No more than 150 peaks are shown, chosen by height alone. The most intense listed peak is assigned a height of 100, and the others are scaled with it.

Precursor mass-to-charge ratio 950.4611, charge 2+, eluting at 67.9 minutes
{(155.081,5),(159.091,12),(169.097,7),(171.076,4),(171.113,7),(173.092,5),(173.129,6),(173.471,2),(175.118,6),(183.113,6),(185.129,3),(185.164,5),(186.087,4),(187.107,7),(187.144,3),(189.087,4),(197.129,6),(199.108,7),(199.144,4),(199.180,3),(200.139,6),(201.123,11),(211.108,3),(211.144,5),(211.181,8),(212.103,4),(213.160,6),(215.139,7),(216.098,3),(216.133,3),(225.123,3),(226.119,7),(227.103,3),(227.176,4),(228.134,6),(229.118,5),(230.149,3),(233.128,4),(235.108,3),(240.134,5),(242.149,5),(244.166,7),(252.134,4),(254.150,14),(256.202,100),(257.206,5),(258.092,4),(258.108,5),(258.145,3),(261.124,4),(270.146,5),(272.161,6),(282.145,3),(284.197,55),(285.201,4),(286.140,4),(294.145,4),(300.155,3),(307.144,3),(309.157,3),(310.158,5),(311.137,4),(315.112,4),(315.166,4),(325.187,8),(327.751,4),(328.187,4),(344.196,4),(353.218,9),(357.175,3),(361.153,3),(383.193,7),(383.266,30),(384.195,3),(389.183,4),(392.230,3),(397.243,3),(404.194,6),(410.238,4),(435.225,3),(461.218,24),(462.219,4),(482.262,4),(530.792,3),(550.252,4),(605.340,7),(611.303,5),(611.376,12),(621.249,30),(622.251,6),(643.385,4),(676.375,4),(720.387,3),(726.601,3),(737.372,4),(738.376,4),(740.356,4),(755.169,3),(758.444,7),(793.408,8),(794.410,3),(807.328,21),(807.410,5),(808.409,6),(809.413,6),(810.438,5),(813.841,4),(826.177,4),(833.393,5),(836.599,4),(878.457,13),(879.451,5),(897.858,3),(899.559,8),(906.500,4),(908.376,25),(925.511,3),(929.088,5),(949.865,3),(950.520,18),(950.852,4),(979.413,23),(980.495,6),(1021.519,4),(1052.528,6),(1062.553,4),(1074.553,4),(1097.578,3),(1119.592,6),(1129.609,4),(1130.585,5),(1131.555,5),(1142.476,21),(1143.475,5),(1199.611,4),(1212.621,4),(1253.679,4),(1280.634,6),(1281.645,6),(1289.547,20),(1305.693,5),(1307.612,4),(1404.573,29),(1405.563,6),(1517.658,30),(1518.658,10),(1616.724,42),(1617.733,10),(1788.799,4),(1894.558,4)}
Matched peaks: y2+ +C(+57.02)K (307.144), y3+ +P (404.194), y4+ +G (461.218), y5+ +C(+57.02) (621.249), y6+ +W (807.328), y7+ +T (908.376), y8+ +A (979.413), y9+ +Y (1142.476), y10+ +F (1289.547), y11+ +D (1404.573), y12+ +L (1517.658), y13+ +V (1616.724), b1+ +(+57.02)-L (171.113), b2+ +I (284.197), b3+ +V (383.266), b5+ +LD (611.376), b6+ +F (758.444), a2+ (256.202), GP internal (155.081), AT internal (173.092), IV-CO internal (185.164), LD-CO internal (201.123), IV internal (213.160), LD internal (229.118), YA internal (235.108), PC(+57.02) internal (258.092), FY internal (311.137), C(+57.02)GP internal (315.112), VLD internal (328.187), immonium W (159.091), a2+ iso1 (257.206), b2+ iso1 (285.201), y4+ iso1 (462.219), y5+ iso1 (622.251), y9+ iso1 (1143.475), y12+ iso1 (1518.658), y13+ iso1 (1617.733)
Best hit: (+57.02)-LIVLDFYATWC(+57.02)GPC(+57.02)K (strong, 85%)
Mods: carbamidomethylation on the N-terminus, carbamidomethylation on C11 and carbamidomethylation on C14
Intensity explained: 52%
Bond coverage: 13 of 14
Order not fixed by the main ion series: C14-K15

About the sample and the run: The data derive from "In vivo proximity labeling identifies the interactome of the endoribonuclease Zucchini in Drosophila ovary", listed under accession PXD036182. The origin of the sample is Drosophila melanogaster. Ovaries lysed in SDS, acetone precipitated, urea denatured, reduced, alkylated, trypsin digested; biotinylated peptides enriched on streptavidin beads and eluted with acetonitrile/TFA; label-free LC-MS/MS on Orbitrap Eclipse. Experimental condition: material: ovary; genotype: transgenic Zucchini-TurboID; treatment: bait: Zucchini-TurboID; extract: streptavidin-enriched biotinylated peptides. Digestion protease: trypsin. Setup: Orbitrap Eclipse, HCD.